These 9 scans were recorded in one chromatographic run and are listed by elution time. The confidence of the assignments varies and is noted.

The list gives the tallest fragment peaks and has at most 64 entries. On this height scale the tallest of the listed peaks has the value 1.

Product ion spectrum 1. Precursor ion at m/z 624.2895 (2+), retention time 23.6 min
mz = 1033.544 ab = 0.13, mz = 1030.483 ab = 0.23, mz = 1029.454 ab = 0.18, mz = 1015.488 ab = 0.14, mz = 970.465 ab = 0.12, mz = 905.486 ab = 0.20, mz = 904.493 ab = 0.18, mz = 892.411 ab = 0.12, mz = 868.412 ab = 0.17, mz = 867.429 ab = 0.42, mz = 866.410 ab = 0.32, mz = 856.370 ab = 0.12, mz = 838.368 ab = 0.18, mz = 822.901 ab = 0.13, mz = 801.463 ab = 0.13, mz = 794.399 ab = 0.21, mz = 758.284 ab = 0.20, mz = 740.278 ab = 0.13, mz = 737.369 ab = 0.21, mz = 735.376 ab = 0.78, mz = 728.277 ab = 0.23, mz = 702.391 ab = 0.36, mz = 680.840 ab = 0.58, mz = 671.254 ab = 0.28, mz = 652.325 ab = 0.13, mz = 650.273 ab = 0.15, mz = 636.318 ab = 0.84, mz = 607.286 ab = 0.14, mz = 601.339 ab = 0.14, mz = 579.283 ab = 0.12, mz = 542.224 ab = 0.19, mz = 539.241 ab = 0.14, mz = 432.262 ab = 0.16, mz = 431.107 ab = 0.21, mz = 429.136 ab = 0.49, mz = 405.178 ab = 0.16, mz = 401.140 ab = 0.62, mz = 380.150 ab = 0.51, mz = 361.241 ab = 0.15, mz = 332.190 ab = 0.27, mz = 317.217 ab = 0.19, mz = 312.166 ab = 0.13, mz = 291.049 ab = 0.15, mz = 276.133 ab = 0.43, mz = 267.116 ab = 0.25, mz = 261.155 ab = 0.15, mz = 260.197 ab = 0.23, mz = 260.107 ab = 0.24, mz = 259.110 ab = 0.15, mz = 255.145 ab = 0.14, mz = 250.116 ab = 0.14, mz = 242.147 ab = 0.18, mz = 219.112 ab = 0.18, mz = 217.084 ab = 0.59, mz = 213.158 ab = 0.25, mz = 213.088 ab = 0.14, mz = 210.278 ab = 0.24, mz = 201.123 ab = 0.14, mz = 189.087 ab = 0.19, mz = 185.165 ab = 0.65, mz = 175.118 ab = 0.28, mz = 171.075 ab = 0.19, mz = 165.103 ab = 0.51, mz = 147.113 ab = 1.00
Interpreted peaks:
147.113,y1
260.197,y2
361.241,y3
276.133,b2
429.136,b3
542.224,b4
671.254,b5
758.284,b6
259.110,b2-NH3
740.278,b6-H2O
401.140,a3
Best hit: FQELESETLK, carrying an aluminium ion in place of three protons (+23.958 Da) at an undetermined site, probability 90%
Source protein: Prostatic acid phosphatase (ACP3, P15309) | Species: Homo sapiens

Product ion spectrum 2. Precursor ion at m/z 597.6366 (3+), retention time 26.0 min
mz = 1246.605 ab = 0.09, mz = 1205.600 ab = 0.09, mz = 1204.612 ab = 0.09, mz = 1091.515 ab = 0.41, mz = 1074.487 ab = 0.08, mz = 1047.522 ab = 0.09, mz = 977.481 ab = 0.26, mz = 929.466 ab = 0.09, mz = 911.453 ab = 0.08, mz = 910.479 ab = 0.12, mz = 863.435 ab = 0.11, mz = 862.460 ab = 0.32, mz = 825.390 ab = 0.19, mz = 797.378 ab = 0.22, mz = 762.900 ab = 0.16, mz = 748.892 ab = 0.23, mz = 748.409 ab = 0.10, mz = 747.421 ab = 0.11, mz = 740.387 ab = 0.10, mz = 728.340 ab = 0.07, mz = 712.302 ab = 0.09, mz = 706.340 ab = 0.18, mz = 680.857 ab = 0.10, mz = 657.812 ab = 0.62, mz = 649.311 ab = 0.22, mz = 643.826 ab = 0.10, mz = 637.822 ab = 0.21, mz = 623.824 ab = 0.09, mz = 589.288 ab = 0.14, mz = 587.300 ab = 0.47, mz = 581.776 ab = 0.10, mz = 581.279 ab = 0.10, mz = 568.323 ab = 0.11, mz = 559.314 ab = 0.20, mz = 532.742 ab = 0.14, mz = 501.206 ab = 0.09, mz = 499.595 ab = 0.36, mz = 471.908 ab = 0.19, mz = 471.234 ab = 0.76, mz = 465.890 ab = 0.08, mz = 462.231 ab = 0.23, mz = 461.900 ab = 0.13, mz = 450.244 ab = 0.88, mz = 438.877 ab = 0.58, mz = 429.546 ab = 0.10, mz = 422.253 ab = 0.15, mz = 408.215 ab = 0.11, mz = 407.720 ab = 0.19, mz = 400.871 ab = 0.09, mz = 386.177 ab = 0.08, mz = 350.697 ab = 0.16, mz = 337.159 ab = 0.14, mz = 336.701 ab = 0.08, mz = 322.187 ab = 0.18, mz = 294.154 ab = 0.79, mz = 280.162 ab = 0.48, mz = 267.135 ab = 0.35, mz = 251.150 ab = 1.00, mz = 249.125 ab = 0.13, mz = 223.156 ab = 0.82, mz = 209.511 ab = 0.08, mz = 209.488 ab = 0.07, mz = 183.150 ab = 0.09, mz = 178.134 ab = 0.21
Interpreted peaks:
267.135,y2
748.409,y6
863.435,y7
977.481,y8
1091.515,y9
1204.612,y10
251.150,b2
322.187,b3
450.244,b4
587.300,b5
294.154,b5++
350.697,b6++
407.720,b7++
657.812,b11++
706.340,b12++
762.900,b13++
249.125,y2-H2O
1074.487,y9-NH3
910.479,b8-H2O
911.453,b8-NH3
649.311,b11-NH3++
223.156,a2
422.253,a4
559.314,a5
386.177,int. NDR
501.206,int. NDRN[Deamidated]
Best hit: HLAQHLNNDRN[Deamidated]PLFT, probability 75%; or HLAQHLNN[Deamidated]DRNPLFT, probability 20%
Source protein: Semenogelin-1 (SEMG1, P04279) | Species: Homo sapiens

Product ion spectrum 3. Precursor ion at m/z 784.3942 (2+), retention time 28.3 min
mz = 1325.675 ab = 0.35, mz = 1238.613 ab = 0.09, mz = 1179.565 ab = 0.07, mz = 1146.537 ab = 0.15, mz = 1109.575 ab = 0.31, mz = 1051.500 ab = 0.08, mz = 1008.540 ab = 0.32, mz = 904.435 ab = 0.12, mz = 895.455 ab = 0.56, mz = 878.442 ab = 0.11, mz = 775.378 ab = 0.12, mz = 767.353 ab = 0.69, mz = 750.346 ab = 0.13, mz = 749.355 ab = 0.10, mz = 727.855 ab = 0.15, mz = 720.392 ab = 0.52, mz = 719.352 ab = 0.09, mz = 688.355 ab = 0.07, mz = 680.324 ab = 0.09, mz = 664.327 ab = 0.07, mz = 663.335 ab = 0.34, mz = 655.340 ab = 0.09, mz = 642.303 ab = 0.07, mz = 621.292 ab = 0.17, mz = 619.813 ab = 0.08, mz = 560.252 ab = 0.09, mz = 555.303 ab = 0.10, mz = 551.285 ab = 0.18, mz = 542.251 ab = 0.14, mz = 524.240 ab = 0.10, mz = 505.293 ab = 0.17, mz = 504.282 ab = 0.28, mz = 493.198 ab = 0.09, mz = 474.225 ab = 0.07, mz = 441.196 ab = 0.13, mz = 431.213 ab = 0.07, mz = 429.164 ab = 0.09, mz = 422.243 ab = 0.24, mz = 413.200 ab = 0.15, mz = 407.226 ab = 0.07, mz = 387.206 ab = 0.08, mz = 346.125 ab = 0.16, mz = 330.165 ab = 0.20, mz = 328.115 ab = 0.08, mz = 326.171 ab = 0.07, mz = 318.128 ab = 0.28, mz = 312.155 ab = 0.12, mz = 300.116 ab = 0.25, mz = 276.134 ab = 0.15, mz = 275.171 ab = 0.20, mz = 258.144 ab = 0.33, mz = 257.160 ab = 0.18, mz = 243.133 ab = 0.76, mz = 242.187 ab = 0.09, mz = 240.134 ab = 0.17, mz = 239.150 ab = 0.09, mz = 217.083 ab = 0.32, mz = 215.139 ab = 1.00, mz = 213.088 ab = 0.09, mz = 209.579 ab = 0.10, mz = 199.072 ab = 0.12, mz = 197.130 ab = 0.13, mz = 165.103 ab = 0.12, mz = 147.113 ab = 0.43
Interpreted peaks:
147.113,y1
275.171,y2
422.243,y3
551.285,y4
680.324,y5
767.353,y6
895.455,y7
1008.540,y8
1109.575,y9
555.303,y9++
1238.613,y10
619.813,y10++
1325.675,y11
663.335,y11++
727.855,y12++
243.133,b2
330.165,b3
560.252,b5
1146.537,b10
257.160,y2-H2O
258.144,y2-NH3
749.355,y6-H2O
878.442,y7-NH3
719.352,y12-NH3++
312.155,b3-H2O
441.196,b4-H2O
542.251,b5-H2O
655.340,b6-H2O
215.139,a2
775.378,prec-H2O++
199.072,int. ES-H2O
217.083,int. ES
242.187,int. LK
276.134,int. FQ
300.116,int. SET-H2O
318.128,int. SET
328.115,int. ESE-H2O
346.125,int. ESE
431.213,int. SETL
Best hit: LESETLKSEEFQK, probability 99%
Backbone bonds with an ion: 12 of 12 | Source protein: Prostatic acid phosphatase (ACP3, P15309) | Species: Homo sapiens | Order not fixed by the main ion series: none

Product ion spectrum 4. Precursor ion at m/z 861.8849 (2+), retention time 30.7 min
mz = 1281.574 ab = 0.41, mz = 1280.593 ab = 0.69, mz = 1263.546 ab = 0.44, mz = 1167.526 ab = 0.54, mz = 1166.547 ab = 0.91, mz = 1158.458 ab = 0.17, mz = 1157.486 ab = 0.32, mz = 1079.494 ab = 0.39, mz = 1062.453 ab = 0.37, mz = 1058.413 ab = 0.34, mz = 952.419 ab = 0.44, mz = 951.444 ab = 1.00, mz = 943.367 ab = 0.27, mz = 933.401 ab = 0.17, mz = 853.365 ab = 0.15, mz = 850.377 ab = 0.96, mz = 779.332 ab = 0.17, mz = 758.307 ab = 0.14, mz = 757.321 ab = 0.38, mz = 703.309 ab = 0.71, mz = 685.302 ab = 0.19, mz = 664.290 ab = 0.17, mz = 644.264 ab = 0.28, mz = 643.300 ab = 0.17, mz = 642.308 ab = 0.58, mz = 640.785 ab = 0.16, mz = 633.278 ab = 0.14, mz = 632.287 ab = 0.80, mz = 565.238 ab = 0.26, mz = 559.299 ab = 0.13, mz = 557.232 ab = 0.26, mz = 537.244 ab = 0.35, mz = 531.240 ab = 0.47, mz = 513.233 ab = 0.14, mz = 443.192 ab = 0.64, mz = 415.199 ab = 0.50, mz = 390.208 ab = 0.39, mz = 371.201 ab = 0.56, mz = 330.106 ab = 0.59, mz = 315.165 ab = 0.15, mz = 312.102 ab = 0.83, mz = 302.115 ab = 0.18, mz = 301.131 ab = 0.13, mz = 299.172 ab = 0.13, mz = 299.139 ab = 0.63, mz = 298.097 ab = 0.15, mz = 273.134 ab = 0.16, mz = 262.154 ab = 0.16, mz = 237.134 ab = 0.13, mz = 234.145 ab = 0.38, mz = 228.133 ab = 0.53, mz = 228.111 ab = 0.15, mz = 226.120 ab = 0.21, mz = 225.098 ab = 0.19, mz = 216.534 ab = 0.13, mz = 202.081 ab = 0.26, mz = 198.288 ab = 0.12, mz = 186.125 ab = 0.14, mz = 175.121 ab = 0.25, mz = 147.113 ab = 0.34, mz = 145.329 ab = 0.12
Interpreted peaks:
147.113,y1
234.145,y2
371.201,y3
531.240,y4
632.287,y5
703.309,y6
850.377,y7
951.444,y8
1079.494,y9
1166.547,y10
1280.593,y11
640.785,y11++
330.106,b3
443.192,b4
557.232,b5
644.264,b6
513.233,y4-H2O
685.302,y6-H2O
1062.453,y9-NH3
1263.546,y11-NH3
312.102,b3-H2O
302.115,a3
415.199,a4
853.365,prec-NH3++
202.081,int. NS
225.098,int. HS
228.133,int. IN
298.097,int. C[Carbamidomethyl]H
315.165,int. INS
Best hit: C[Pyro-carbamidomethyl]SVINSQTFATC[Carbamidomethyl]HSK, probability 70%; or something unlisted, probability 30%

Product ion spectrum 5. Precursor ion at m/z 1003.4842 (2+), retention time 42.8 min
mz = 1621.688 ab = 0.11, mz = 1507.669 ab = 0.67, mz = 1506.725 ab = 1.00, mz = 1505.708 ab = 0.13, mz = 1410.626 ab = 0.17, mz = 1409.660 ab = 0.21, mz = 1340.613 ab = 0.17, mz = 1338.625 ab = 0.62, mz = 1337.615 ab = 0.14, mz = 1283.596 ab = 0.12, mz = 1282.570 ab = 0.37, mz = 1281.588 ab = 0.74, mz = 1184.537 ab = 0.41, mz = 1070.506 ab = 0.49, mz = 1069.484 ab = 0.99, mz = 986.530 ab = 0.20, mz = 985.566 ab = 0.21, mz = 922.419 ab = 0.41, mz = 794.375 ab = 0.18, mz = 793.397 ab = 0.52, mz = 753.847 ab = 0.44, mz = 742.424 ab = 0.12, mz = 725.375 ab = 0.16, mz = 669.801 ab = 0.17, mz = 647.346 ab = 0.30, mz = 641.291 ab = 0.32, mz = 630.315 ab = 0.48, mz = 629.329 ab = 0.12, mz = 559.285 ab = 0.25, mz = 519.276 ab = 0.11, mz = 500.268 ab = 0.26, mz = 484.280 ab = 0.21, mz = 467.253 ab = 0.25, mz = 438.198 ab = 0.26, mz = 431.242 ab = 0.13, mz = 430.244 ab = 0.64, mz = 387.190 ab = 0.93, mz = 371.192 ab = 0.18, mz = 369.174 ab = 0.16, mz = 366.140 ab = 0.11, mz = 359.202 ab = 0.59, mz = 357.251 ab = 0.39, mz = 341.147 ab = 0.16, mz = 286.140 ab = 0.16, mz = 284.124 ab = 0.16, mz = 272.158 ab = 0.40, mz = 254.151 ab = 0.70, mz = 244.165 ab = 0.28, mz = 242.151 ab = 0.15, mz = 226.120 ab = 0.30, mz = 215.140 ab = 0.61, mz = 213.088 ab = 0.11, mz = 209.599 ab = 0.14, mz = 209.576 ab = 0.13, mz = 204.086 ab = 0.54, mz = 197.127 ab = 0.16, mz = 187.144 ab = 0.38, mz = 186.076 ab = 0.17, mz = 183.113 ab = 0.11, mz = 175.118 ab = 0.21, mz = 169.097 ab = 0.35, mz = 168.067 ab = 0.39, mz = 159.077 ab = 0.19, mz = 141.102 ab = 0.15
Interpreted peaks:
175.118,y1
359.202,y3
430.244,y4
559.285,y5
630.315,y6
793.397,y7
922.419,y8
1069.484,y9
1184.537,y10
1281.588,y11
641.291,y11++
669.801,y12++
1409.660,y13
753.847,y14++
1621.688,y15
215.140,b2
272.158,b3
500.268,b5
725.375,b8
197.127,b2-H2O
254.151,b3-H2O
187.144,a2
244.165,a3
141.102,int. PA-CO
159.077,int. TG
169.097,int. PA
213.088,int. DP
226.120,int. PAG
284.124,int. DPA
286.140,int. GLD
341.147,int. DPAG
369.174,int. AEAP
387.190,int. TGLD
438.198,int. PAGPN[Deamidated]
Best hit: ITGLDPAGPN[Deamidated]FEYAEAPSR, probability 95%
Backbone bonds with an ion: 16 of 18 | Source protein: Lipoprotein lipase (LPL, P06858) | Species: Homo sapiens | Order not fixed by the main ion series: I1-T2, P17-S18

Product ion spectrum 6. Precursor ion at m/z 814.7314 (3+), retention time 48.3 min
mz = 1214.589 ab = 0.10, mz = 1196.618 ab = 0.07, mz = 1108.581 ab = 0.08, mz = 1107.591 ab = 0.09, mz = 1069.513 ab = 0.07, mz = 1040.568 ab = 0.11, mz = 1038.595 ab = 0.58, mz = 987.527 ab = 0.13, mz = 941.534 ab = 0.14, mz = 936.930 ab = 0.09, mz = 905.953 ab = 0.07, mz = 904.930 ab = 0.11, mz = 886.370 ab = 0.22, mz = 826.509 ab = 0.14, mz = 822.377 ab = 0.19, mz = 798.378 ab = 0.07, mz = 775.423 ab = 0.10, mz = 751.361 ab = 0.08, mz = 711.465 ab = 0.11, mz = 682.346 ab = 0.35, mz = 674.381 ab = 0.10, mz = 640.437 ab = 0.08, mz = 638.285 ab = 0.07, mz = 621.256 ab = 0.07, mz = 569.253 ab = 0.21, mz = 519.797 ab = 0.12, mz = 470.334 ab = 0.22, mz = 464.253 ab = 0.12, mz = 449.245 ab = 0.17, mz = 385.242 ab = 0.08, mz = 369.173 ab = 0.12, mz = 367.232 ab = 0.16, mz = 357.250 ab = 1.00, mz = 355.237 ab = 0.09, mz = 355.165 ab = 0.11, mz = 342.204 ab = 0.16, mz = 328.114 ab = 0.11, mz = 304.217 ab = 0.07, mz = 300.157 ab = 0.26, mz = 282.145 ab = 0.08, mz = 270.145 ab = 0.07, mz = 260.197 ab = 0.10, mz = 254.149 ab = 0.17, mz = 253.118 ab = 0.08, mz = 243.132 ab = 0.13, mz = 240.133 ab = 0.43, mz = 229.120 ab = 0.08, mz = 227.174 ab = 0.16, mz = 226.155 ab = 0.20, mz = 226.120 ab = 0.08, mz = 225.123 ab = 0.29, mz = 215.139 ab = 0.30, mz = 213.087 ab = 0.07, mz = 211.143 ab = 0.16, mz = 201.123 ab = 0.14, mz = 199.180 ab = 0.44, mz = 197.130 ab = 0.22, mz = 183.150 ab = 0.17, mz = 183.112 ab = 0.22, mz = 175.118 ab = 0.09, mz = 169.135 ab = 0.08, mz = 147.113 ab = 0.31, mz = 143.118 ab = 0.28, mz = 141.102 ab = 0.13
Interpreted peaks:
253.118,y2
449.245,y4
674.381,y6
775.423,y7
987.527,y9
936.930,y17++
227.174,b2
342.204,b3
199.180,a2
Best hit: LLDLDPRPTM[Oxidation]DGDPDTPKPVSF, probability 85%; or something unlisted, probability 15%
Backbone bonds with an ion: 8 of 21 | Source protein: Cathelicidin antimicrobial peptide (CAMP, P49913) | Species: Homo sapiens | Order not fixed by the main ion series: L4-D5, P6-D13, P14-D15, P17-K18, P19-V20, S21-F22

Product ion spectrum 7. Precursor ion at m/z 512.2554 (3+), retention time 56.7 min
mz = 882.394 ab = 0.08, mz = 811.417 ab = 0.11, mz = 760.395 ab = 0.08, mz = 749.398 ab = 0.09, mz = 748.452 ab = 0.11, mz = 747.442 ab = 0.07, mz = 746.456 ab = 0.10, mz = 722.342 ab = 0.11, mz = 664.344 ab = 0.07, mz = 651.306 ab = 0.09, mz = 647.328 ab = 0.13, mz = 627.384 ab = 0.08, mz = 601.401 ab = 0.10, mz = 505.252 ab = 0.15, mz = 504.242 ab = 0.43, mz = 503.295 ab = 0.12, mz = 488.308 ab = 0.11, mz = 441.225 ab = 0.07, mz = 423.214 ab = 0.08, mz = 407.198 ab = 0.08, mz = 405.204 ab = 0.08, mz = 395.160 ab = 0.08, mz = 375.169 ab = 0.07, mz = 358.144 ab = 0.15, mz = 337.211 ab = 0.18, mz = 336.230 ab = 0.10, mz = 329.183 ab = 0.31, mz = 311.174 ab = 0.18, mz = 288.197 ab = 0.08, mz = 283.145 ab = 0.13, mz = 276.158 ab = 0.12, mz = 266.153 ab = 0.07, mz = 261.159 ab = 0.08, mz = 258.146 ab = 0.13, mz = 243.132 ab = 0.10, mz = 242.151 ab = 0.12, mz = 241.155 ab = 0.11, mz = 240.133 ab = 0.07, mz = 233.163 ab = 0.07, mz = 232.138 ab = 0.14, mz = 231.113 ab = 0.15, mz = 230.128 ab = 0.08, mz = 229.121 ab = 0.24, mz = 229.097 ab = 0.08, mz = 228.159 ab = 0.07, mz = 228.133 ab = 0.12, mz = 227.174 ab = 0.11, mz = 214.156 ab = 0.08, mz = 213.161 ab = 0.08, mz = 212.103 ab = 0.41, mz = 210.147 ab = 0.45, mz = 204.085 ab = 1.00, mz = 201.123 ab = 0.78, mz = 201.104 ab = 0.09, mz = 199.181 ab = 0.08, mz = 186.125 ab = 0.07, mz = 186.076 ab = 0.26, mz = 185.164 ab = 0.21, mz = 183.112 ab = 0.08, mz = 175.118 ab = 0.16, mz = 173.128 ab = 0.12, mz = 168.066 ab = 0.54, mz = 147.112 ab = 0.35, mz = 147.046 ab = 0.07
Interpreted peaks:
147.112,y1
276.158,y2
407.198,y3
504.242,y4
651.306,y5
722.342,y6
882.394,y7
229.121,b2
258.146,y2-H2O
201.123,a2
311.174,int. PNV
358.144,int. PME
Best hit: DLLPNVC[Carbamidomethyl]AFPMEK isolated at M+1, probability 98%
Backbone bonds with an ion: 8 of 12 | Source protein: Kunitz-type protease inhibitor 3 (SPINT3, P49223) | Species: Homo sapiens | Order not fixed by the main ion series: D1-L2, L3-V6

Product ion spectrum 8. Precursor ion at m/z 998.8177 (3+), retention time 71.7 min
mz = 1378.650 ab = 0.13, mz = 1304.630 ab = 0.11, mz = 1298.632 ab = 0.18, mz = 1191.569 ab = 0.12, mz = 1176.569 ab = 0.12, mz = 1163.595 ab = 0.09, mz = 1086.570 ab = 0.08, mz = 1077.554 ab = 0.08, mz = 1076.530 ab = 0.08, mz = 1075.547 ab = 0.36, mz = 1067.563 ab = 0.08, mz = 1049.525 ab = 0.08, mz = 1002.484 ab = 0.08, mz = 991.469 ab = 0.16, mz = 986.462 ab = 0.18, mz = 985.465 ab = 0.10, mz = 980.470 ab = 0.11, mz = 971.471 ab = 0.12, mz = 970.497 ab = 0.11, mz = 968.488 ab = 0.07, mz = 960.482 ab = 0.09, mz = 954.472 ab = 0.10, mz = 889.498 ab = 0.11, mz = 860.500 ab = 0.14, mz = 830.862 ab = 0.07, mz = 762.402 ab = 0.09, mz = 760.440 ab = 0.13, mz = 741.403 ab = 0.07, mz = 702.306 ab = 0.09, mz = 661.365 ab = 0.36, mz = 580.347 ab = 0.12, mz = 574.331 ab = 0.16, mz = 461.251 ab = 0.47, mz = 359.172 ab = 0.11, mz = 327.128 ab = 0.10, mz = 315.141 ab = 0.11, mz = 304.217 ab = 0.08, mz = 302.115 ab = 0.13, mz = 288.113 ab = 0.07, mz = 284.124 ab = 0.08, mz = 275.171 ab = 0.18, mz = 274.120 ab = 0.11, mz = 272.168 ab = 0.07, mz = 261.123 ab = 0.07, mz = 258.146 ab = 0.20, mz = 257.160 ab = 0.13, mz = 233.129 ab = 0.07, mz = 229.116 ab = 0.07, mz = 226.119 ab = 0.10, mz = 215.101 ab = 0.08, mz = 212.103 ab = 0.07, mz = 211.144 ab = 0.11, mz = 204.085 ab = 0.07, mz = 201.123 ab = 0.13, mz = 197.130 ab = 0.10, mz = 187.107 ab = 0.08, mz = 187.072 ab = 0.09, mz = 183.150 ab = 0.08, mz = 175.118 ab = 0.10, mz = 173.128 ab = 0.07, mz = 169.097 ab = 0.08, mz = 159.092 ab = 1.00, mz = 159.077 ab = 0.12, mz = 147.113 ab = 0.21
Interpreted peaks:
147.113,y1
275.171,y2
461.251,y3
574.331,y4
661.365,y5
760.440,y6
1075.547,y9
1176.569,y10
1378.650,y12
986.462,b11
257.160,y2-H2O
258.146,y2-NH3
580.347,b7-H2O
159.077,int. GT
169.097,int. VS-H2O
173.128,int. IS-CO
187.072,int. GE
187.107,int. VS
201.123,int. IS
215.101,int. VD
229.116,int. EV
274.120,int. DW-CO
302.115,int. DW
159.092,imm(W)
Best hit: LGVGTGISN[Deamidated]GEVVDWMDSTGEEVSLWQK, probability 55%; or LGVGTGISNGEVVDWMDSTGEEVSLWQK isolated at M+1, probability 30%
Source protein: Synaptotagmin-like protein 4 (SYTL4, Q96C24) | Species: Homo sapiens

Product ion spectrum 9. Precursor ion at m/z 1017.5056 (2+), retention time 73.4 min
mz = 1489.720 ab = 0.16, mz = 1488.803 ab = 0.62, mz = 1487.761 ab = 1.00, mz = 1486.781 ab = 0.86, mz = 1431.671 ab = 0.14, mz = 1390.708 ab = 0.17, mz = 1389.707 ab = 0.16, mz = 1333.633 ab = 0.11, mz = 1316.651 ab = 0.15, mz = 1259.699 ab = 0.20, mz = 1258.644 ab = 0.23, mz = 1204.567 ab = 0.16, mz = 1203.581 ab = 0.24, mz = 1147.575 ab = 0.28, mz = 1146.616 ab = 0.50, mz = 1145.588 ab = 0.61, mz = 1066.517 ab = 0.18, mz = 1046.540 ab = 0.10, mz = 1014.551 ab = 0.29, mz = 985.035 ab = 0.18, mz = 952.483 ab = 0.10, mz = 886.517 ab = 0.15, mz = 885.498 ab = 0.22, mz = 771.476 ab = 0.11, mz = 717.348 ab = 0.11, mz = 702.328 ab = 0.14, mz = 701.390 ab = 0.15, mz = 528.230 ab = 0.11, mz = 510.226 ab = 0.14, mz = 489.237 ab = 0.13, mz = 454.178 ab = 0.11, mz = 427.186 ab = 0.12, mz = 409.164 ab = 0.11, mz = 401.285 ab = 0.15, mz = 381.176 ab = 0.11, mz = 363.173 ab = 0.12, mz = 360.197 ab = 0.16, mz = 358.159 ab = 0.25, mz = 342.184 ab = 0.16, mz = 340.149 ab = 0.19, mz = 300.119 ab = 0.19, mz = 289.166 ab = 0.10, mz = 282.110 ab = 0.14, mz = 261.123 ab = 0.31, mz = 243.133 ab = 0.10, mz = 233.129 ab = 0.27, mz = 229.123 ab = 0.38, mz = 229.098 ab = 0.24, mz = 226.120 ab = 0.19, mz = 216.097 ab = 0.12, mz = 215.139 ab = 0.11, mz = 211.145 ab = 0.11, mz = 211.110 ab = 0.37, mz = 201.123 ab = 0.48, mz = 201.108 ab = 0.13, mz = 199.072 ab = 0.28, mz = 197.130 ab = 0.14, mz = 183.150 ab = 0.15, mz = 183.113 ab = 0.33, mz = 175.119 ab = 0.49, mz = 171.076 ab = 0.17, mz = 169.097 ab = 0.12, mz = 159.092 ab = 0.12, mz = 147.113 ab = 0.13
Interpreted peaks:
175.119,y1
401.285,y3
771.476,y6
885.498,y7
1014.551,y8
1145.588,y9
1389.707,y11
1486.781,y12
358.159,b3
211.110,b2-H2O
340.149,b3-H2O
427.186,b4-H2O
528.230,b5-H2O
201.123,a2
342.184,int. PMI
1390.708,y11 isotope
Best hit: EVESTPMIMENIQELIR isolated at M+2, probability 99%
Backbone bonds with an ion: 9 of 16 | Source protein: Acrosin-binding protein (ACRBP, Q8NEB7) | Species: Homo sapiens | Order not fixed by the main ion series: E1-E3, S4-T5, M7-I8, I12-E14

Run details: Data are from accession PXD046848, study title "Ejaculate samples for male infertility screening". Organism of origin: Homo sapiens. The study compares the proteome of whole ejaculate with the proteomes of seminal plasma and spermatozoa separated from the same ejaculate. The aim is to judge whether ejaculate can serve as a simple specimen for protein markers of male fertility. Semen came from three healthy normozoospermic fertile donors; each fraction was measured by label-free shotgun proteomics with technical replicate injections. Recorded for this sample: material: whole ejaculate; clinical group: healthy normozoospermic fertile. The digest was prepared with trypsin. Note that the instrument was Q Exactive HF.